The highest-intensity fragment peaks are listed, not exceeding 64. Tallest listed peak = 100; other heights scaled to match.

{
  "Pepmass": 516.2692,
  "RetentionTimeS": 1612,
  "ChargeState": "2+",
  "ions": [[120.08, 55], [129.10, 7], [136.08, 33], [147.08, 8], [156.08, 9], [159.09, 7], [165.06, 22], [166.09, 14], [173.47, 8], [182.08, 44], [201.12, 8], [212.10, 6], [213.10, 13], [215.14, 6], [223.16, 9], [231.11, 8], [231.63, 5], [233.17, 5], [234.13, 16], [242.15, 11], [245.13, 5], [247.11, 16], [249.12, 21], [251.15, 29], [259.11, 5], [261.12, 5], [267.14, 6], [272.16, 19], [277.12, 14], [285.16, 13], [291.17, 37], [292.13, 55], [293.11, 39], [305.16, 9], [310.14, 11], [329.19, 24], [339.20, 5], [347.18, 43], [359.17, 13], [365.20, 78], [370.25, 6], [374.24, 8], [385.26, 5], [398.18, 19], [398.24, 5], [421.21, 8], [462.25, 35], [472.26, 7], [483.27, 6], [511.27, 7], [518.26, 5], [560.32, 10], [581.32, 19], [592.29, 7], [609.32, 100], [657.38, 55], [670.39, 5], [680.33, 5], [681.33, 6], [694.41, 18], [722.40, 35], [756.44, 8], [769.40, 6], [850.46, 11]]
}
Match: HLNPFIQY [very high]
PTMs: none; Bonds covered: 6 of 7; Precursor neutral mass: 1030.524 Da; Cleavage: one end was not made by the enzyme
Fragment matches: Imm-F (120.08); Imm-Y (136.08); y1 (182.08); internal NP (212.10); a2 (223.16); b4²⁺ (231.63); internal IQ (242.15); internal PF (245.13); b2 (251.15); y2-H2O (292.13); y2-NH3 (293.11); b5²⁺ (305.16); y2 (310.14); b3-H2O (347.18); internal NPF (359.17); b3 (365.20); b4 (462.25); internal LNPF (472.26); a5 (581.32); b5-NH3 (592.29); b5 (609.32); a6 (694.41); b6 (722.40); b7 (850.46)

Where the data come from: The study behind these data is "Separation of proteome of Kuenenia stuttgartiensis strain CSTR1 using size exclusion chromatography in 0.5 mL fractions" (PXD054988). The sample originates from Candidatus Kuenenia stuttgartensis. The sample: run type: fraction series; strain: CSTR1; material: cell extract; extract: size exclusion fraction F3 (0.5 mL); fraction: F3. Protein cleavage by trypsin. Peptides were fragmented with HCD and the spectra were recorded on Orbitrap Fusion.